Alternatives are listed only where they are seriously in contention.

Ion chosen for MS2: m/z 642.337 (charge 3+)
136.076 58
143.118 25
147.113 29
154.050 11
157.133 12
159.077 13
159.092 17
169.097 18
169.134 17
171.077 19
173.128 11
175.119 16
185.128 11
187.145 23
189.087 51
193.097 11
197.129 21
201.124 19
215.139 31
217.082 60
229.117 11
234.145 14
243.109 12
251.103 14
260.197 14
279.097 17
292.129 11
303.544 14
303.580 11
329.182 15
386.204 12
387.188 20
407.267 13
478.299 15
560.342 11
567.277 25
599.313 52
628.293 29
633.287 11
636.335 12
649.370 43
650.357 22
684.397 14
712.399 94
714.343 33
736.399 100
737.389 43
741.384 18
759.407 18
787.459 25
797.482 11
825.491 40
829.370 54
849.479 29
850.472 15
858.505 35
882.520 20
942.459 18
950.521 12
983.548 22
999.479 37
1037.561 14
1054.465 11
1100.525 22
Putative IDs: {"SETGGITLESTLSGNAFLK": "99%"}
Molecular formula: C83H137N21O31
Intensity explained: 30%
Bond coverage: 10 of 18
Source protein: Glutamyl aminopeptidase (ENPEP, Q32LQ0)
Location: 601-619
Species: Bos taurus
Residues whose order the peaks leave open: S1-E2, T3-E9, G14-N15
Matched peaks: 147.113 (y1); 189.087 (a2); 217.082 (b2); 243.109 (int GNA); 260.197 (y2); 329.182 (int TGGI); 407.267 (y3); 478.299 (y4); 628.293 (b7-H2O); 636.335 (precursor-H2O^3); 649.370 (y6); 736.399 (y7); 741.384 (b8-H2O); 849.479 (y8); 950.521 (y9); 1037.561 (y10)
Apparently also in the isolation window: VRDVELLTGLDFYQEK (3+), giving 567.277 (y4); 599.313 (b5); 712.399 (b6); 714.343 (y5); 829.370 (y6); 942.459 (y7); 983.548 (b9); 999.479 (y8); 1100.525 (y9)

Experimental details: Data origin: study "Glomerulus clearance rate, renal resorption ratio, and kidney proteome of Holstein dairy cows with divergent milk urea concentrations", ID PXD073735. The specimen is from Bos taurus. The protease here was trypsin. Instrument used: Q Exactive HF.